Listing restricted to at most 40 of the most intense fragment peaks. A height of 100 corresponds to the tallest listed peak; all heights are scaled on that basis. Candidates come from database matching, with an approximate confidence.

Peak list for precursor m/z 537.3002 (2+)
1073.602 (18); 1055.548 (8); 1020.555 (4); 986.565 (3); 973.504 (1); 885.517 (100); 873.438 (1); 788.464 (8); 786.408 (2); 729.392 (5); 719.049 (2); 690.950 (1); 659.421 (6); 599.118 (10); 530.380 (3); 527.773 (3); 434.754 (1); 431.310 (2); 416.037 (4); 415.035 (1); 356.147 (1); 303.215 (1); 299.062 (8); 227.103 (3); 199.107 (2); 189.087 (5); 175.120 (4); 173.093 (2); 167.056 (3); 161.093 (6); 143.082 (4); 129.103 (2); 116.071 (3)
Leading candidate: STPEEVKKR - firm
Monoisotopic mass: 1072.5877 Da | Protein's organism: Homo sapiens | Neutral mass: 1072.586 Da
Annotation: a2 at 161.09; y1 at 175.12; b2 at 189.09; internal TP at 199.11; internal PE at 227.10; y2 at 303.22; internal PEE at 356.15; y3 at 431.31; y7-NH3(2+) at 434.75; y4 at 530.38; y5 at 659.42; y6 at 788.46; y7 at 885.52; y8 at 986.57; prec at 1073.60

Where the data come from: This sample is of Homo sapiens origin. Tissue or cell lysis in CHAPS buffer, MHC I immunoprecipitation with W6/32 antibody beads, acid elution, C18 stage-tip peptide isolation; nanoLC-MS/MS on Orbitrap (Q Exactive HF / HF-X), positive mode, data-dependent acquisition. Recorded for this sample: extract: MHC class I immunoprecipitated peptides. Note that the peptides were measured with no protease digestion.